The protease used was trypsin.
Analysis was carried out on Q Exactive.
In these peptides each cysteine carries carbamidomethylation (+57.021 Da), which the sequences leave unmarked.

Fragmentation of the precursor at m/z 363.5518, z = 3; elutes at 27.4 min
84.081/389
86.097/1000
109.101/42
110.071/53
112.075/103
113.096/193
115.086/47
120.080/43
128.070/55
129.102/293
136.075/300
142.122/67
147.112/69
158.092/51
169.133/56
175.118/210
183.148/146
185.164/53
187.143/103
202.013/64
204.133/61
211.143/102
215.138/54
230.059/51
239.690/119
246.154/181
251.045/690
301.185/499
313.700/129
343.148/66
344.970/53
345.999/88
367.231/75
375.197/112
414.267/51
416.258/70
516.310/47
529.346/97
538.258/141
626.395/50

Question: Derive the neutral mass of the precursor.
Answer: Multiplying (m/z − 1.00728) by 3 gives a neutral mass of 1087.634 Da.

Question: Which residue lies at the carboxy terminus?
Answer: Arginine, R.

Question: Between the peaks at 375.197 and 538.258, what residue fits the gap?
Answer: It works out to 163.061, which fits tyrosine (Y) (residue mass 163.063).

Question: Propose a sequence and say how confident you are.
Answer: VKPLLYEAR [0.98]

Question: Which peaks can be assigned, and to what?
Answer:
* 86.097 = immonium L/I
* 84.081 = immonium K-NH3
* 136.075 = immonium Y
* 175.118 = y1
* 246.154 = y2
* 538.258 = y4
* 375.197 = y3
* 211.143 = b2-NH3
* 158.092 = y1-NH3